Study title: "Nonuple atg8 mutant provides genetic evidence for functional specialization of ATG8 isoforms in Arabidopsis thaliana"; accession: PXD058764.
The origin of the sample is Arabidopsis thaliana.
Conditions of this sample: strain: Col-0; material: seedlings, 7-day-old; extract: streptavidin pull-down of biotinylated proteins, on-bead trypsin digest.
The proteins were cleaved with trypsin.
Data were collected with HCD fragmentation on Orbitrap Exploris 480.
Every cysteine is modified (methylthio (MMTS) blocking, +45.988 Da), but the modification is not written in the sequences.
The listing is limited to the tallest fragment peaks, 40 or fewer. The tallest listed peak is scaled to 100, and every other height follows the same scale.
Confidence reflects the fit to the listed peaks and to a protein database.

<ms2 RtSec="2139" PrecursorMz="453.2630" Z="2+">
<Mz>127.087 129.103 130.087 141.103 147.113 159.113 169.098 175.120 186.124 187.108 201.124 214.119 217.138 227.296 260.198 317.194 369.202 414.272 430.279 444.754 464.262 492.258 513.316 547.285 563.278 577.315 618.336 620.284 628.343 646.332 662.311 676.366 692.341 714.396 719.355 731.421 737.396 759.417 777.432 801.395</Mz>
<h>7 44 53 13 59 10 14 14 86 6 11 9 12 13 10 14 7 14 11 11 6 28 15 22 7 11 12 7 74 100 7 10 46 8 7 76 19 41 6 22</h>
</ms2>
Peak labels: 129.103 is y1-H2O | 130.087 is y1-NH3 | 147.113 is y1 | 260.198 is y2 | 414.272 is y4 | 444.754 is precursor-NH3^2 | 464.262 is a4 | 492.258 is b4 | 618.336 is a6 | 646.332 is b6 | 731.421 is a7 | 759.417 is b7
Candidate: RFSTPGLK (90%)
Matched intensity: 48%
Observed mass: 904.511 Da
Stretches of unproven order: R1-T4, P5-G6